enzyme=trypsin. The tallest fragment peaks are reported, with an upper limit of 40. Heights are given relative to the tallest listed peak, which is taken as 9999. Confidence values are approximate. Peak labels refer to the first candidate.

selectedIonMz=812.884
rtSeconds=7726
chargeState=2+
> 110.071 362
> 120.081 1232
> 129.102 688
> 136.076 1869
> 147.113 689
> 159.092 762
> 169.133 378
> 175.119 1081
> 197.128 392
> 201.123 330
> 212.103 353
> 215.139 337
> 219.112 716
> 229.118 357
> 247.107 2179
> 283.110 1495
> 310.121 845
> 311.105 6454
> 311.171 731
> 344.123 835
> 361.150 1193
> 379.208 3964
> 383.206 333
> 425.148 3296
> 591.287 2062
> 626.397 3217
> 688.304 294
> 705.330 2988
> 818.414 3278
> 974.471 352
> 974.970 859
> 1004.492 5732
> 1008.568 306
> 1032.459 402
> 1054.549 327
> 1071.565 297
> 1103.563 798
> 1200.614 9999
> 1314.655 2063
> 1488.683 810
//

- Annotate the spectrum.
    120.081 imm F
  136.076 imm Y
  159.092 imm W
  169.133 int PV-CO
  175.119 y1
  197.128 int PV
  212.103 int NP
  247.107 b2-CH4SO
  283.110 a2
  311.105 b2
  311.171 int NPV
  361.150 b3-CH4SO
  379.208 y3
  383.206 int PVW
  425.148 b3
  591.287 y5
  688.304 y6-NH3
  705.330 y6
  818.414 y7
  1004.492 y8
  1103.563 y9
  1200.614 y10
  1314.655 y11

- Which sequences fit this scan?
  M[Oxidation]YNPVWINPDGFR
Probability correct: 0.99

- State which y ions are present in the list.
  y1, y3, y5, y6, y7, y8, y9, y10 and y11.

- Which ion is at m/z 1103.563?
  The m/z 1103.563 peak is y9, meaning the last 9 residues (VWINPDGFR), charge 1+.

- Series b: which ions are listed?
  b2 and b3.